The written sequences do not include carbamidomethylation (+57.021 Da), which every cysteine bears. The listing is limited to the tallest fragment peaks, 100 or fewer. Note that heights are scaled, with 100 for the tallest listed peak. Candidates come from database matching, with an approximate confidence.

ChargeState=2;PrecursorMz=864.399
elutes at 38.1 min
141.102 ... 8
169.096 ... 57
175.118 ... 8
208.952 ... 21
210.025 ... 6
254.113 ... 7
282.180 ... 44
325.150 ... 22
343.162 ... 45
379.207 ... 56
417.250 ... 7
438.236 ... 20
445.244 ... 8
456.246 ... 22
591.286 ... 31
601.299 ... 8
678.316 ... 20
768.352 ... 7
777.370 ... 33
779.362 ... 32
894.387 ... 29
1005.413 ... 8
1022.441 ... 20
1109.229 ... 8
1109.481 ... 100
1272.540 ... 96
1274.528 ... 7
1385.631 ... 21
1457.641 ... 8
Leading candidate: SSPALYSQDTSPDGFR
Confidence in the match: 99%
Modified residues: none
Chemical formula: C74H110N20O28
Calculated mass: 1726.7798 Da
Explained intensity: 92%
Bonds covered: 11 of 15
Measured neutral mass: 1726.783 Da
Order taken from the database: P3-A4, P12-D13, G14-F15
Marked peaks:
175.12: y1 +R
379.21: y3 +GF
591.29: y5 +PD
678.32: y6 +S
779.36: y7 +T
894.39: y8 +D
1022.44: y9 +Q
1109.48: y10 +S
1272.54: y11 +Y
1385.63: y12 +L
777.37: y14²⁺ +PA
343.16: b4
456.25: b5 +L
1005.41: y9-NH3
768.35: y14-H2O²⁺
254.11: b3-H2O
325.15: b4-H2O
438.24: b5-H2O
601.30: b6-H2O
141.10: internal-PA-CO
169.10: internal-PA
282.18: internal-PAL
445.24: internal-PALY

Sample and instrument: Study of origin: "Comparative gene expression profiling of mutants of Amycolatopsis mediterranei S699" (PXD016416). In terms of species, the sample is from Amycolatopsis mediterranei S699. Sample details: material: cells. Proteins were digested with trypsin. Data acquired on Q Exactive.